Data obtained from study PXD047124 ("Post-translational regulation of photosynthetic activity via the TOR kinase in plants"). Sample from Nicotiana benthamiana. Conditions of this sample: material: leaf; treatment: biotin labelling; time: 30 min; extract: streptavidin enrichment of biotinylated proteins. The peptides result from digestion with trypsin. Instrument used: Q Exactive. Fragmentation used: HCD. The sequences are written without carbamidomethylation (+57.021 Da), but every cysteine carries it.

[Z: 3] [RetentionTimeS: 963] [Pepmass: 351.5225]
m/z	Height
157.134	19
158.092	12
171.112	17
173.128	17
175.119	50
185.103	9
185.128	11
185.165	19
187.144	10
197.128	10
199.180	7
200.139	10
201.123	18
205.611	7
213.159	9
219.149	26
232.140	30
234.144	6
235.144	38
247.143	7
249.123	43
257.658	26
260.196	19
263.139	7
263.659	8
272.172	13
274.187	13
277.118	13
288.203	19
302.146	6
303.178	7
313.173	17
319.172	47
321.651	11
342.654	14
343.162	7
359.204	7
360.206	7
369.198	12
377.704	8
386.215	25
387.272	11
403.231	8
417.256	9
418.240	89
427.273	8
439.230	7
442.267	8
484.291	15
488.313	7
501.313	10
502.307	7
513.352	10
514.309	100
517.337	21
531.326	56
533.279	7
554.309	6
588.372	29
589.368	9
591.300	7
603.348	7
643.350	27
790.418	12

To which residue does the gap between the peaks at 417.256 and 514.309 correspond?
Difference 97.053, in line with proline (P) (residue mass 97.053).

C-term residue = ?
Lysine (K).

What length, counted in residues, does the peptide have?
Residues: 8.

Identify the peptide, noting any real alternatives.
YVFEPNRK
Conf.: 98%
Next best: none

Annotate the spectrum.
m/z 417.256: y(3)
m/z 514.309: y(4)
m/z 257.658: y(4)++
m/z 643.350: y(5)
m/z 790.418: y(6)
m/z 263.139: b(2)
m/z 313.173: y(5)-H2O++
m/z 235.144: a(2)

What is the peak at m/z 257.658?
You are looking at y(4)++ at m/z 257.658, which corresponds to the last 4 residues (PNRK), charge 2+.

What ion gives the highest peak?
The annotation at m/z 514.309 is y(4), which stands for the last 4 residues (PNRK), charge 1+.

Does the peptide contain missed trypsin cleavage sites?
1, after R7.